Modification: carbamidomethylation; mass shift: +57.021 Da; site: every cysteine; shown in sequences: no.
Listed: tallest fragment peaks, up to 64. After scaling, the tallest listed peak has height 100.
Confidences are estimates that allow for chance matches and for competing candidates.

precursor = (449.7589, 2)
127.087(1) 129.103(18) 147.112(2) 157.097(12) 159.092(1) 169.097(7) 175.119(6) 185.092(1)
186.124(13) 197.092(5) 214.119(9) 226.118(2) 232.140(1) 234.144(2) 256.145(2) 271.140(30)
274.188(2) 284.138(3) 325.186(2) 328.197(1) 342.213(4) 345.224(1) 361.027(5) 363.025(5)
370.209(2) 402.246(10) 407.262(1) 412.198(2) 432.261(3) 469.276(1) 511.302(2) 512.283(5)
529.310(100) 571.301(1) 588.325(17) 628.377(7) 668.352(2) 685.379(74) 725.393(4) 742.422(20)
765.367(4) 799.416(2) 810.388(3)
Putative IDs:
- GVNVPSLGR | 99%
Modifications: none
Elemental formula: C38H67N13O12
Bond coverage: 7 of 8
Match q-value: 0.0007
From protein: H(+)-transporting two-sector ATPase (LOC113496116, A0A7E5VRS4)
Location: 122-130
Measured neutral mass: 897.503 Da
Stretches of unproven order: G1-V2
Ion assignments:
529.310	y_5
271.140	b_3
742.422	y_7
129.103	a_2
186.124	internal VN-CO
157.097	b_2
214.119	internal VN
628.377	y_6
175.119	y_1
512.283	y_5-NH3
342.213	a_4
725.393	y_7-NH3
432.261	y_4
511.302	y_5-H2O
370.209	b_4
345.224	y_3
185.092	internal PS
232.140	y_2
328.197	y_3-NH3

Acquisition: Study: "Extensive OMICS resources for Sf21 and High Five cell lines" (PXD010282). The study's record names Spodoptera frugiperda and Trichoplusia ni. Recorded for this sample: strain: High Five; material: cells; extract: tryptic peptides, high pH reversed-phase prefractionated; method: MaxQuant Andromeda peak list, HCD FTMS. Proteins were proteolysed with trypsin. Fragment peaks have been charge-reduced to 1+ wherever their charge could be determined.